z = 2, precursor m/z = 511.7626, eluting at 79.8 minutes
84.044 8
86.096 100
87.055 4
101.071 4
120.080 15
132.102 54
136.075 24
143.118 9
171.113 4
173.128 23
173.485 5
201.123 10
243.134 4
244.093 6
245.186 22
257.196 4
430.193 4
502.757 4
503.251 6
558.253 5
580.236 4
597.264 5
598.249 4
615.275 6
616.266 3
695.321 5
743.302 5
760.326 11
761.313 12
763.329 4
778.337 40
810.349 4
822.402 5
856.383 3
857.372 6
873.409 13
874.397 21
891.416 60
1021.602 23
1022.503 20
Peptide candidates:
#1 SLNDQGYLL, very high
Modifications: none; Monoisotopic mass: 1021.5080 Da; Precursor mass error: +2.6 ppm; Explained intensity: 79%; Source protein: DNA helicase MCM8 (MCM8, Q9UJA3); Protein positions: 820-828; Organism: Homo sapiens; Order taken from the database: S1-L2, N3-D4
Ion assignments:
  84.044 immonium Q-NH3
  86.096 immonium L/I
  87.055 immonium N
  101.071 immonium Q
  132.102 y1
  136.075 immonium Y
  173.128 a2
  201.123 b2
  244.093 internal-DQ
  245.186 y2
  430.193 b4
  502.757 precursor-H2O 2+
  503.251 precursor-NH3 2+
  558.253 b5
  597.264 b6-H2O
  598.249 b6-NH3
  615.275 b6
  760.326 b7-H2O
  761.313 b7-NH3
  778.337 b7
  822.402 y7
  873.409 b8-H2O
  874.397 b8-NH3
  891.416 b8

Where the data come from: The origin of the sample is Homo sapiens. Recorded for this sample: run type: fraction series; strain: SK-N-MC expressing HLA-A*02:01; material: cells; health: Ewing sarcoma; treatment: untreated; extract: HLA class I peptides (bb7.2 immunoprecipitation); fraction: 2. The peptides were measured without protease digestion. Spectrometer: Orbitrap Fusion.